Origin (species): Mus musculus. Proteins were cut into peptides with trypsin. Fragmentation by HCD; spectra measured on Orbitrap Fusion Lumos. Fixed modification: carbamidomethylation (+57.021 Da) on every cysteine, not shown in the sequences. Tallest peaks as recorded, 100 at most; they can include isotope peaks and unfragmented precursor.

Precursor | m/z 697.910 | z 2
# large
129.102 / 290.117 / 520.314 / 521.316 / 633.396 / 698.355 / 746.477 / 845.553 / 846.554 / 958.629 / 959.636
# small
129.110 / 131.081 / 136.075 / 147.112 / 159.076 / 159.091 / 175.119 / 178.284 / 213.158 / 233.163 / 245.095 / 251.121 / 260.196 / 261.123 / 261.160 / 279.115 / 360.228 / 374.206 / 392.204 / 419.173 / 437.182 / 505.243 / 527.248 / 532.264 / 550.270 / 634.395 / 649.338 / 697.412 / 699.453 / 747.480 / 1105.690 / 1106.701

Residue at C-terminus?
Residue: lysine (K).

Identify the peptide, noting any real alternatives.
SAMFLVLLPYLK [confident]

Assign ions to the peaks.
| m/z | ion |
|---|---|
| 147.112 | y_1 |
| 260.196 | y_2 |
| 520.314 | y_4 |
| 633.396 | y_5 |
| 746.477 | y_6 |
| 845.553 | y_7 |
| 958.629 | y_8 |
| 1105.690 | y_9 |
| 159.076 | b_2 |
| 290.117 | b_3 |
| 437.182 | b_4 |
| 550.270 | b_5 |
| 649.338 | b_6 |
| 129.102 | y_1-H2O |
| 419.173 | b_4-H2O |
| 532.264 | b_5-H2O |
| 131.081 | a_2 |
| 213.158 | internal-LV |
| 233.163 | internal-FL-CO |
| 251.121 | internal-MF-CO |
| 261.123 | internal-PY |
| 261.160 | internal-FL |
| 279.115 | internal-MF |
| 360.228 | internal-FLV |
| 374.206 | internal-LPY |
| 136.075 | imm. Y |
| 521.316 | y_4 iso1 |
| 634.395 | y_5 iso1 |
| 747.480 | y_6 iso1 |
| 846.554 | y_7 iso1 |
| 959.636 | y_8 iso1 |
| 1106.701 | y_9 iso1 |

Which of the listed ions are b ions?
b2, b3, b4, b5 and b6.